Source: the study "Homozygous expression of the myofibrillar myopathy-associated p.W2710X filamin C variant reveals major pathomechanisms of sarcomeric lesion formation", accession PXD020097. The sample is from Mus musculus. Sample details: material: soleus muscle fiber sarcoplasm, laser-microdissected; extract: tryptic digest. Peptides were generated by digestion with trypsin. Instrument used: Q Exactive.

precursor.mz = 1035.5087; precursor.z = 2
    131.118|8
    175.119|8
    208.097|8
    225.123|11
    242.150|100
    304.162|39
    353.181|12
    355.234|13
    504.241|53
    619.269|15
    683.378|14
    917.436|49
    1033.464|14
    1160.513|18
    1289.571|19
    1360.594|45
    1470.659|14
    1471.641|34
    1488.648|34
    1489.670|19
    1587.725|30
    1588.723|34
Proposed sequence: LQLQVQAEQDNLADAEER (prob. 99%)
Mods: none
Elemental formula: C85H140N26O34
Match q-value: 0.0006
From protein: Myosin-7 (Myh7, Q91Z83)
Position in protein: 887-904
Organism: Mus musculus
Identified fragments: y1 175.119; y2 304.162; y4 504.241; y5 619.269; y8 917.436; y10 1160.513; y11 1289.571; y12 1360.594; y13 1488.648; y14 1587.725; b2 242.150; b3 355.234; y13-H2O 1470.659; y13-NH3 1471.641; b2-NH3 225.123; y14 iso1 1588.723